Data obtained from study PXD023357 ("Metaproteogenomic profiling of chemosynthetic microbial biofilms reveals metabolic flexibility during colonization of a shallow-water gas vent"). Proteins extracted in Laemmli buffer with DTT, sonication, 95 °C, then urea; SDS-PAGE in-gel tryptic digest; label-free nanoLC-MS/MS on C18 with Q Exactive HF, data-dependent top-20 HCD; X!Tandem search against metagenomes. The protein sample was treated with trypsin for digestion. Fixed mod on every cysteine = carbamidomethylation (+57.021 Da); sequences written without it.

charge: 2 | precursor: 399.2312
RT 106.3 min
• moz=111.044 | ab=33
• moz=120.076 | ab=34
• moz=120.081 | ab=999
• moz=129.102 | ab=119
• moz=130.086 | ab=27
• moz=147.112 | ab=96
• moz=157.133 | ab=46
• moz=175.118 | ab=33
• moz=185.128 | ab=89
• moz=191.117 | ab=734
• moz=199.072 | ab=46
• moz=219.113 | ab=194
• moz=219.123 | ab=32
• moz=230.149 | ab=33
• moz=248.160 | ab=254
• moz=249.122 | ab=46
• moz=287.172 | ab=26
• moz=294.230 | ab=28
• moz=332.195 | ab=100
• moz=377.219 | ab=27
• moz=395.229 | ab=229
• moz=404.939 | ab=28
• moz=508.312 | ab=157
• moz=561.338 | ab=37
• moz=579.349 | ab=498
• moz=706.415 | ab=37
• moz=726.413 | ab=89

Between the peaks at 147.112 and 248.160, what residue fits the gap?
The gap equals 101.048 and corresponds to threonine (T), which has a residue mass of 101.048.

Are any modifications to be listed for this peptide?
No modifications to list.

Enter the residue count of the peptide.
7 residues.

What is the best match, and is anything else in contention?
AFALFTK (very high)

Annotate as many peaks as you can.
| m/z | ion |
|---|---|
| 147.112 | y(1) |
| 248.160 | y(2) |
| 395.229 | y(3) |
| 508.312 | y(4) |
| 579.349 | y(5) |
| 726.413 | y(6) |
| 219.113 | b(2) |
| 129.102 | y(1)-H2O |
| 130.086 | y(1)-NH3 |
| 230.149 | y(2)-H2O |
| 377.219 | y(3)-H2O |
| 561.338 | y(5)-H2O |
| 191.117 | a(2) |
| 157.133 | int AL-CO |
| 185.128 | int AL |
| 249.122 | int FT |
| 332.195 | int FAL |
| 120.081 | imm F |

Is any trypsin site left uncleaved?
No, none.

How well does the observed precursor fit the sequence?
The calculated m/z comes out at 399.2314, for an error of -0.6 ppm.